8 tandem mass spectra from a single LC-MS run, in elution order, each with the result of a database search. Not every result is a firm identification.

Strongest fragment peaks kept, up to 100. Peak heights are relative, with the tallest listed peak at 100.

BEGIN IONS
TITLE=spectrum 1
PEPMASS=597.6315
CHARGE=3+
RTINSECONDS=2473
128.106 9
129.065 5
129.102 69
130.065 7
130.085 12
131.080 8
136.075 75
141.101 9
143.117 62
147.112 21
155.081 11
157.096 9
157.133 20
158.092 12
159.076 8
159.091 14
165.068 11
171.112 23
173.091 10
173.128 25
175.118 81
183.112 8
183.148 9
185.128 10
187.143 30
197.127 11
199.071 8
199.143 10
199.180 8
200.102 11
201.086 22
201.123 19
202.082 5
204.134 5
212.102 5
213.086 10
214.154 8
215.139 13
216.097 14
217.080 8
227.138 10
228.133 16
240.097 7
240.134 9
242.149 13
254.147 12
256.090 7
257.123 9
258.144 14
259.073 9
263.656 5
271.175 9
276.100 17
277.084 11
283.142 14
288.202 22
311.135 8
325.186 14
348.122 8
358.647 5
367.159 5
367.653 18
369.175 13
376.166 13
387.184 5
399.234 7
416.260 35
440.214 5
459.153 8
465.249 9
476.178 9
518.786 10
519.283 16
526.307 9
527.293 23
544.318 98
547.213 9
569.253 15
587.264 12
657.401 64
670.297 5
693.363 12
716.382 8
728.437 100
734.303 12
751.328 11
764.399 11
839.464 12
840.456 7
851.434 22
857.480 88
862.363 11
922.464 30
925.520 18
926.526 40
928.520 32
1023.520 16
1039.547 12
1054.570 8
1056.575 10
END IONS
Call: LGSEAEM[+15.9949]QAEAIQQIR picked at isotope +1 [very strong, 99%]
Monoisotopic mass: 1788.8676 Da
Annotation: 175.118 = y1 +R, 288.202 = y2 +I, 416.260 = y3 +Q, 544.318 = y4 +Q, 657.401 = y5 +I, 728.437 = y6 +A, 857.480 = y7 +E, 928.520 = y8 +A, 1056.575 = y9 +Q, 171.112 = b2 +LG, 258.144 = b3 +S, 387.184 = b4 +E, 587.264 = b6 +AE, 734.303 = b7 +M[+15.9949], 862.363 = b8 +Q, 158.092 = y1-NH3, 271.175 = y2-NH3, 399.234 = y3-NH3, 526.307 = y4-H2O, 527.293 = y4-NH3, 839.464 = y7-H2O, 840.456 = y7-NH3, 1039.547 = y9-NH3, 240.134 = b3-H2O, 369.175 = b4-H2O, 440.214 = b5-H2O, 569.253 = b6-H2O, 670.297 = b7-CH4SO, 143.117 = a2, 157.133 = AI-CO internal, 173.091 = EA-CO internal, 185.128 = AI internal, 199.071 = SE-H2O internal, 200.102 = QA internal, 201.086 = EA internal, 214.154 = IQ-CO internal, 217.080 = SE internal, 242.149 = IQ internal, 257.123 = QQ internal, 259.073 = EM[+15.9949]-H2O internal, 276.100 = M[+15.9949]Q internal, 277.084 = EM[+15.9949] internal, 348.122 = AEM[+15.9949] internal, 476.178 = AEM[+15.9949]Q internal

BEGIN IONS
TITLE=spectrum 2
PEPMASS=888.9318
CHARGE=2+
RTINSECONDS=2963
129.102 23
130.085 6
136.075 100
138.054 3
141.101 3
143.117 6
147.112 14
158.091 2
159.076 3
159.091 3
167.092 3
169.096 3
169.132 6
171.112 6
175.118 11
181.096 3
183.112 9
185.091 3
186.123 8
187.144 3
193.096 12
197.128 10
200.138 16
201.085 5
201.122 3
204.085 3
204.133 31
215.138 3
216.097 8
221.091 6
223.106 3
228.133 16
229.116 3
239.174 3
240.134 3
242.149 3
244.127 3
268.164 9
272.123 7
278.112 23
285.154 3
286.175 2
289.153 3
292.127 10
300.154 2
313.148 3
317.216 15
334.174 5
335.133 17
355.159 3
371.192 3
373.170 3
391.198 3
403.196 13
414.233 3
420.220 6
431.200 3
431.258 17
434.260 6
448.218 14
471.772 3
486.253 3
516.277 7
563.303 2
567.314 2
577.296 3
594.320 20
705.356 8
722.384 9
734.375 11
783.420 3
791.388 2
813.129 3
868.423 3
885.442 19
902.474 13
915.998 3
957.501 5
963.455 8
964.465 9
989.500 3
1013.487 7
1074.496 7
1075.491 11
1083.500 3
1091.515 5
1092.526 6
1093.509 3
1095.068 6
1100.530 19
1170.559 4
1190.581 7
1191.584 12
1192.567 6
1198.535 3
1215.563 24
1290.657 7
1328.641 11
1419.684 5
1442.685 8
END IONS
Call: IGYNLDSQYQYNLGK picked at isotope +1 [very strong, 99%]
Monoisotopic mass: 1774.8526 Da
Annotation: 147.112 = y1 +K, 204.133 = y2 +G, 317.216 = y3 +L, 431.258 = y4 +N, 594.320 = y5 +Y, 722.384 = y6 +Q, 885.442 = y7 +Y, 1100.530 = y9 +SQ, 1215.563 = y10 +D, 1328.641 = y11 +L, 1442.685 = y12 +N, 171.112 = b2 +IG, 334.174 = b3 +Y, 448.218 = b4 +N, 129.102 = y1-H2O, 130.085 = y1-NH3, 186.123 = y2-H2O, 414.233 = y4-NH3, 577.296 = y5-NH3, 705.356 = y6-NH3, 868.423 = y7-NH3, 1083.500 = y9-NH3, 1198.535 = y10-NH3, 143.117 = a2, 420.220 = a4, 193.096 = GY-CO internal, 200.138 = NL-CO internal, 201.122 = LD-CO internal, 216.097 = SQ internal, 221.091 = GY internal, 228.133 = NL internal, 229.116 = LD internal, 278.112 = YN internal, 285.154 = NLG internal, 292.127 = QY internal, 335.133 = GYN internal, 391.198 = YNL internal, 136.075 = Y immonium

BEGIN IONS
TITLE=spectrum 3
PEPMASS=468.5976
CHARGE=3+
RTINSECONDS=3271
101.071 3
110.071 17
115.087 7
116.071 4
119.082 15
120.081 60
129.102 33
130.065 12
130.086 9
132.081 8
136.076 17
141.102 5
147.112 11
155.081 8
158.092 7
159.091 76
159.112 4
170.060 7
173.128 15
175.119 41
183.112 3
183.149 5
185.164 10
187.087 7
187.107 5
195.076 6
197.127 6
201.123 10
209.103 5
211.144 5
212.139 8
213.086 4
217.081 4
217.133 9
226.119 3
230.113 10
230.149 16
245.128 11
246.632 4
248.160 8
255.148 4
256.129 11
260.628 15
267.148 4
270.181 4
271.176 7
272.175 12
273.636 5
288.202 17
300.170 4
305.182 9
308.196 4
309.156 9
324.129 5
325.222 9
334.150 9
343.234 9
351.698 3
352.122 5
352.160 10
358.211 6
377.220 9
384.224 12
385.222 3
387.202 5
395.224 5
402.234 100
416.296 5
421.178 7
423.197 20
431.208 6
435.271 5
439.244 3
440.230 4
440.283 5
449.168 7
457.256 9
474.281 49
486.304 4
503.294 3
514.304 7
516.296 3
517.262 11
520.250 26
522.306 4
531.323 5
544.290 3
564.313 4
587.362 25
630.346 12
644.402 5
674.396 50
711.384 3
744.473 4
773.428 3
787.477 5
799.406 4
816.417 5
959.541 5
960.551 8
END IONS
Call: VDHAPPLSIWLR [very strong, 99%]
Monoisotopic mass: 1402.7721 Da
Annotation: 175.119 = y1 +R, 288.202 = y2 +L, 474.281 = y3 +W, 587.362 = y4 +I, 674.396 = y5 +S, 787.477 = y6 +L, 352.160 = b3 +VDH, 423.197 = b4 +A, 520.250 = b5 +P, 260.628 = b5++, 309.156 = b6++ +P, 158.092 = y1-NH3, 271.176 = y2-NH3, 457.256 = y3-NH3, 334.150 = b3-H2O, 799.406 = b8-H2O, 187.107 = a2, 308.196 = PPL internal, 324.129 = DHA internal, 387.202 = SIW internal, 421.178 = DHAP internal, 110.071 = H immonium, 159.091 = W immonium

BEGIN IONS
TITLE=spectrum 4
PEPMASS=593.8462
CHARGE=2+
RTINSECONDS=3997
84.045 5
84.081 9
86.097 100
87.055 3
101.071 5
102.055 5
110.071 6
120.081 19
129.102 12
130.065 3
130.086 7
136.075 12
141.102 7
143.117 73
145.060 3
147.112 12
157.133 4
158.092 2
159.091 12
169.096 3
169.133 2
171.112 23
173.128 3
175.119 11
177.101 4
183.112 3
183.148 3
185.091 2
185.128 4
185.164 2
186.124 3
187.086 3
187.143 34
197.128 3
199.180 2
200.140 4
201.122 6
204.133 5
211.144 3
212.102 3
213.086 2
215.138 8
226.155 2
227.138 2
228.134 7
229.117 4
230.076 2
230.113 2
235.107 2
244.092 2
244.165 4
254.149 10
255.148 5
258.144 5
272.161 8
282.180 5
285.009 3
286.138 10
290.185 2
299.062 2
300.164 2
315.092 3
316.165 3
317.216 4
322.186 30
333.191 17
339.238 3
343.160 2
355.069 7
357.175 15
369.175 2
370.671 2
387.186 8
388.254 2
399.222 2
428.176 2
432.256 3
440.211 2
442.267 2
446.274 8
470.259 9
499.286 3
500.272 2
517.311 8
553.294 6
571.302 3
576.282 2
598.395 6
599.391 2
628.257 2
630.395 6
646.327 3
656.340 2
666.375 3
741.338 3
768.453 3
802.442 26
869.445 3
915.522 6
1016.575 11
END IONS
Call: GITID[+57.0215]IALWK [moderate, 75%]; none of these [very weak, 25%]
Annotation: 147.112 = y1 +K, 333.191 = y2 +W, 446.274 = y3 +L, 517.311 = y4 +A, 630.395 = y5 +I, 802.442 = y6 +D[+57.0215], 915.522 = y7 +I, 1016.575 = y8 +T, 171.112 = b2 +GI, 272.161 = b3 +T, 129.102 = y1-H2O, 130.086 = y1-NH3, 316.165 = y2-NH3, 500.272 = y8-NH3++, 254.149 = b3-H2O, 143.117 = a2, 244.165 = a3, 157.133 = IA-CO internal, 185.128 = IA internal, 187.143 = IT-CO internal, 197.128 = IT-H2O internal, 215.138 = IT internal, 258.144 = ID[+57.0215]-CO internal, 286.138 = ID[+57.0215] internal, 357.175 = D[+57.0215]IA internal, 369.175 = TID[+57.0215]-H2O internal, 387.186 = TID[+57.0215] internal, 399.222 = ID[+57.0215]I internal, 470.259 = ID[+57.0215]IA internal, 84.081 = K-NH3 immonium, 86.097 = L/I immonium, 159.091 = W immonium

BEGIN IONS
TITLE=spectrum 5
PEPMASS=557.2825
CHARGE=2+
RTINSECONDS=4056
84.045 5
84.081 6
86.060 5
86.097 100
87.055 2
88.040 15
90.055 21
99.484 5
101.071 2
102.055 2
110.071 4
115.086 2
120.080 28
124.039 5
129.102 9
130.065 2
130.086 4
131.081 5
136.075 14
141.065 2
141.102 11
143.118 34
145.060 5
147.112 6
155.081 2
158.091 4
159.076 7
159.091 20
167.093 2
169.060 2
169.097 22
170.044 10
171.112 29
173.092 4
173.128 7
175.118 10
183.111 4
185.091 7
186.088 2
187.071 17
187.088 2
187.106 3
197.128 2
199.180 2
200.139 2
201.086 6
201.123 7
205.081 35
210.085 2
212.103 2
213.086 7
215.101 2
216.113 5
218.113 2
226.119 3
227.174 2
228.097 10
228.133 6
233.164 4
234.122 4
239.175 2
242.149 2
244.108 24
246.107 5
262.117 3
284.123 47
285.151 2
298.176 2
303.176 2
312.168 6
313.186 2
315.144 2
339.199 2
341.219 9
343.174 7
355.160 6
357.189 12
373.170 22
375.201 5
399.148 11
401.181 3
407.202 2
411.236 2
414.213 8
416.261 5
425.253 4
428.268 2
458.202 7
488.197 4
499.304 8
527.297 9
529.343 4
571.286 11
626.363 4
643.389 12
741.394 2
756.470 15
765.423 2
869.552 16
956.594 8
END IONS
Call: AVIGWVDPADA [very strong, 99%]
Monoisotopic mass: 1112.5502 Da
Annotation: 90.055 = y1 +A, 205.081 = y2 +D, 373.170 = y4 +PA, 488.197 = y5 +D, 171.112 = b2 +AV, 341.219 = b4 +IG, 527.297 = b5 +W, 626.363 = b6 +V, 741.394 = b7 +D, 187.071 = y2-H2O, 355.160 = y4-H2O, 143.118 = a2, 499.304 = a5, 284.123 = DPA internal, 343.174 = GWV internal, 357.189 = IGW internal, 399.148 = DPAD internal, 401.181 = WVD internal, 458.202 = GWVD internal, 86.097 = L/I immonium, 88.040 = D immonium, 159.091 = W immonium

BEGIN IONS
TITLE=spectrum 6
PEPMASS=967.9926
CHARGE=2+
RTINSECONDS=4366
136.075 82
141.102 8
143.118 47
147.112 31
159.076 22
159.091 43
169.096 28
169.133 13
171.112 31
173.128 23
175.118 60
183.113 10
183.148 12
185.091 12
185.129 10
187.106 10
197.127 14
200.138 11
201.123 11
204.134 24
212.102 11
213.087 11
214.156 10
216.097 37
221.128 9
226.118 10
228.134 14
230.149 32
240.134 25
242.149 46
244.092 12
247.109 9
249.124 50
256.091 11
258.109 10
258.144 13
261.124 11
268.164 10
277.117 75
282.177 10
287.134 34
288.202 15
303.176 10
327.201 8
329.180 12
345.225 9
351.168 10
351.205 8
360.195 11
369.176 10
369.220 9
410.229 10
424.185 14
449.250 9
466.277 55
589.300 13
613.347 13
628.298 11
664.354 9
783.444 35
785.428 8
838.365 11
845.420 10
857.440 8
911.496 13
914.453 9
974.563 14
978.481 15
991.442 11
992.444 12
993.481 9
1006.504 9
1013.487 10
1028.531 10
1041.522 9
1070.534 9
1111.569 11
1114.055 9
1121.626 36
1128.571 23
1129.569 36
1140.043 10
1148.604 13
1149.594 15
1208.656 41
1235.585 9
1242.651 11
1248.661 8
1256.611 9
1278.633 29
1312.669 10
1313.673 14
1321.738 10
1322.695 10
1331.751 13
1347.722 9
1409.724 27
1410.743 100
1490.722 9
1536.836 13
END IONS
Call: FEFTPALTEDGIFPPPR picked at isotope +1 [very strong, 99%]
Monoisotopic mass: 1932.9622 Da
Annotation: 175.118 = y1 +R, 369.220 = y3 +PP, 466.277 = y4 +P, 613.347 = y5 +F, 783.444 = y7 +GI, 1128.571 = y10 +TED, 1312.669 = y12 +AL, 1409.724 = y13 +P, 277.117 = b2 +FE, 424.185 = b3 +F, 449.250 = y4-NH3, 249.124 = a2, 1129.569 = y10 isotope, 1313.673 = y12 isotope

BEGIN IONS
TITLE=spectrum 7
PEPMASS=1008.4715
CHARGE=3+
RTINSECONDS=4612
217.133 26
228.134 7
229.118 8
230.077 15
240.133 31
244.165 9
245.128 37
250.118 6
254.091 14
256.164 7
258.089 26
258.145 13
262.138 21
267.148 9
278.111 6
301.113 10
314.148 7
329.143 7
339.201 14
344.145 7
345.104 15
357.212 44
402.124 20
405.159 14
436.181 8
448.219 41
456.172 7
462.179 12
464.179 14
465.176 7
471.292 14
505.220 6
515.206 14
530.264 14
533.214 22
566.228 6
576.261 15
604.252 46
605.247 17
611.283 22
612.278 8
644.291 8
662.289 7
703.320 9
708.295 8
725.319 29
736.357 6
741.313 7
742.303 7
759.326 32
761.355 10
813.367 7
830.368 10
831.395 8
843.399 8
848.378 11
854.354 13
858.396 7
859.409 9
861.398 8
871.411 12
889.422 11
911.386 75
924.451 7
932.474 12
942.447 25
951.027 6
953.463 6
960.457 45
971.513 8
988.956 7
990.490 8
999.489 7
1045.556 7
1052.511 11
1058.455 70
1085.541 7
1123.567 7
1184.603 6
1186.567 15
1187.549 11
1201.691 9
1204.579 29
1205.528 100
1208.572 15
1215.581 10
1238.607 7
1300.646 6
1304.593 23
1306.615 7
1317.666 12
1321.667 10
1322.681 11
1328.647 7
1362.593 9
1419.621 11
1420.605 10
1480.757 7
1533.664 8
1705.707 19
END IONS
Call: EKVPC[+57.0215]FGAAPFIGDNDVFFGENYWDK picked at isotope +1 [strong, 90%]
Monoisotopic mass: 3021.3643 Da
Annotation: 262.138 = y2 +DK, 448.219 = y3 +W, 611.283 = y4 +Y, 725.319 = y5 +N, 911.386 = y7 +GE, 1058.455 = y8 +F, 1205.528 = y9 +F, 1304.593 = y10 +V, 1419.621 = y11 +D, 1533.664 = y12 +N, 1705.707 = y14 +GD, 258.145 = b2 +EK, 357.212 = b3 +V, 761.355 = b6 +PC[+57.0215]F, 889.422 = b8 +GA, 960.457 = b9 +A, 1204.579 = b11 +PF, 1317.666 = b12 +I, 708.295 = y5-NH3, 644.291 = y10-NH3++, 240.133 = b2-H2O, 339.201 = b3-H2O, 871.411 = b8-H2O, 942.447 = b9-H2O, 1186.567 = b11-H2O, 1187.549 = b11-NH3, 1300.646 = b12-NH3, 736.357 = b14-H2O++, 217.133 = PF-CO internal, 230.077 = DN internal, 245.128 = PF internal, 250.118 = NY-CO internal, 258.089 = PC[+57.0215] internal, 278.111 = NY internal, 301.113 = GEN internal, 329.143 = NDV internal, 345.104 = DND internal, 402.124 = GDND internal, 405.159 = PC[+57.0215]F internal, 462.179 = PC[+57.0215]FG internal, 464.179 = GENY internal, 465.176 = YWD internal, 533.214 = PC[+57.0215]FGA internal, 604.252 = PC[+57.0215]FGAA internal

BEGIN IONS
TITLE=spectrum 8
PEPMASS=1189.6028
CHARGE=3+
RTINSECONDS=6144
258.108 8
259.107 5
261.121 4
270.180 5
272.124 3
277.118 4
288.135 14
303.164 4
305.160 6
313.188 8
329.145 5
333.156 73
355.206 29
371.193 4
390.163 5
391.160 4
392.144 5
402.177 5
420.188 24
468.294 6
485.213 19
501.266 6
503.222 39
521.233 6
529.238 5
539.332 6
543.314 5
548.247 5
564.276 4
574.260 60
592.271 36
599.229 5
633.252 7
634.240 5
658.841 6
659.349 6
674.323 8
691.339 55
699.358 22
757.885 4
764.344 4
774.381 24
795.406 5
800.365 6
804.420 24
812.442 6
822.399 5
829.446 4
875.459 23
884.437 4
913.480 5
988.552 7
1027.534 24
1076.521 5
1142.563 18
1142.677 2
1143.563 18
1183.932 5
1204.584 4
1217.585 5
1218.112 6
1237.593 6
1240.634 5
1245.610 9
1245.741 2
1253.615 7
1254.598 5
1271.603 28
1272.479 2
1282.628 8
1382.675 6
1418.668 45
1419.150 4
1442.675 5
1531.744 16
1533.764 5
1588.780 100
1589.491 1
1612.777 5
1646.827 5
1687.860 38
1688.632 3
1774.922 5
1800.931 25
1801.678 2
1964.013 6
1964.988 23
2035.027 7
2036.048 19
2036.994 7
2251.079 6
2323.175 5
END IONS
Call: [+57.0215]-FQSTAVLALQEASEAYLVGLFEDTNLC[+57.0215]AIHAK [moderate, 75%]; none of these [very weak, 25%]
Annotation: 355.206 = y3 +HAK, 468.294 = y4 +I, 539.332 = y5 +A, 699.358 = y6 +C[+57.0215], 812.442 = y7 +L, 1027.534 = y9 +TN, 1142.563 = y10 +D, 1271.603 = y11 +E, 1418.668 = y12 +F, 1531.744 = y13 +L, 1588.780 = y14 +G, 1687.860 = y15 +V, 1800.931 = y16 +L, 1964.013 = y17 +Y, 2035.027 = y18 +A, 2251.079 = y20 +SE, 333.156 = b2 +[+57.0215]-FQ, 420.188 = b3 +S, 521.233 = b4 +T, 592.271 = b5 +A, 691.339 = b6 +V, 804.420 = b7 +L, 875.459 = b8 +A, 988.552 = b9 +L, 2036.048 = b19, 795.406 = y7-NH3, 1217.585 = y22-NH3++, 402.177 = b3-H2O, 503.222 = b4-H2O, 574.260 = b5-H2O, 674.323 = b6-NH3, 305.160 = a2, 564.276 = a5, 1183.932 = p-NH3+++, 258.108 = QE internal, 259.107 = FE-H2O internal, 270.180 = LVG internal, 277.118 = FE internal, 313.188 = ALQ internal, 329.145 = QEA internal, 371.193 = LQE internal, 392.144 = FED internal, 1143.563 = y10 isotope

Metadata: Material from Phaeodactylum tricornutum was analysed. Sample conditions: material: cells. The protease here was trypsin. Mass spectrometer used: Q Exactive Plus.